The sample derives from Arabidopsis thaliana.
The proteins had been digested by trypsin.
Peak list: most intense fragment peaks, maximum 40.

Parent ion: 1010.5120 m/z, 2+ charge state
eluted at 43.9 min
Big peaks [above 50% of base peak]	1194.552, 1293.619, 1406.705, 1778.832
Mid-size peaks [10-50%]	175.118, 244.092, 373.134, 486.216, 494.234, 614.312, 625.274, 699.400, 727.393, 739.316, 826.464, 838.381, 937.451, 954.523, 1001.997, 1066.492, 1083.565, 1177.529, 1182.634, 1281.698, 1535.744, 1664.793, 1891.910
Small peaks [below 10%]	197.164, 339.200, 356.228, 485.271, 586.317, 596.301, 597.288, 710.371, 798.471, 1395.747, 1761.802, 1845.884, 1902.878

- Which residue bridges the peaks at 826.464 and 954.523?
  Gap: 128.059 | Match: glutamine (Q) | Residue mass: 128.059

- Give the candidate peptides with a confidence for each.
  KINEEIVQEVVNMGFDR, 0.99

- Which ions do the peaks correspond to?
  y1 175.118; int NE 244.092; b3-NH3 339.200; b3 356.228; int NEE 373.134; b4 485.271; int INEE 486.216; y4 494.234; a5 586.317; b5-H2O 596.301; b5-NH3 597.288; b5 614.312; y5 625.274; a6 699.400; b6-NH3 710.371; b6 727.393; y6 739.316; a7 798.471; b7 826.464; y7 838.381; y8 937.451; b8 954.523; precursor-NH3^2 1001.997; y9 1066.492; b9 1083.565; y10-NH3 1177.529; b10 1182.634; y10 1194.552; b11 1281.698; y11 1293.619; b12 1395.747; y12 1406.705; y13 1535.744; y14 1664.793; y15-NH3 1761.802; y15 1778.832; b16 1845.884; y16 1891.910

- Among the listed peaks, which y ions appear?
  y1, y4, y5, y6, y7, y8, y9, y10, y11, y12, y13, y14, y15 and y16.

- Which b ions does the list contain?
  b3, b4, b5, b6, b7, b8, b9, b10, b11, b12 and b16.

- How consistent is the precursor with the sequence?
  Against the calculated m/z of 1010.5120, the error is 0.0 ppm.